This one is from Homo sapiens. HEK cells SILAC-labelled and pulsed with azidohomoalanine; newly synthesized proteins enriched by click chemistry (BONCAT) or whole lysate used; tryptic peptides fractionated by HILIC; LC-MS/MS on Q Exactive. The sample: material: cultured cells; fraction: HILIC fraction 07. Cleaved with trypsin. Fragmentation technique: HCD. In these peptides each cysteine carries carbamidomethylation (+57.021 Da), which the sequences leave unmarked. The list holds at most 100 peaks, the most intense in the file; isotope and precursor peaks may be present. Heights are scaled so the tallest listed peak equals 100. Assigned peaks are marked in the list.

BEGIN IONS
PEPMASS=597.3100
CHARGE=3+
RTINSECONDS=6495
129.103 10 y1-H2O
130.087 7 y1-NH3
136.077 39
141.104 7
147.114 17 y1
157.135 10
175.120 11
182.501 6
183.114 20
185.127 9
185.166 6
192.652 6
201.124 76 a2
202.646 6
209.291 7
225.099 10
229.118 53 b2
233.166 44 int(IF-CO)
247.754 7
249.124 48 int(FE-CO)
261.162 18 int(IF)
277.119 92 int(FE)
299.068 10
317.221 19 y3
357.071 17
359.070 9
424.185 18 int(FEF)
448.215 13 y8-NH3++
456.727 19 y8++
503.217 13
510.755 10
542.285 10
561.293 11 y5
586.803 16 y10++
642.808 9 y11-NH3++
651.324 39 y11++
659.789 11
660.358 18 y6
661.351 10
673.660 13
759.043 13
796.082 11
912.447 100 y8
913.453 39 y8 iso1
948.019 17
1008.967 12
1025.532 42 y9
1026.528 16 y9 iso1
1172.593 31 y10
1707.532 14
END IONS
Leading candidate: LDIFEFLN[+0.9840]HVEDGLK
Match confidence: very high
Modified residues: deamidation on N8 | Calculated monoisotopic mass: 1788.8934 Da | Matched intensity: 71%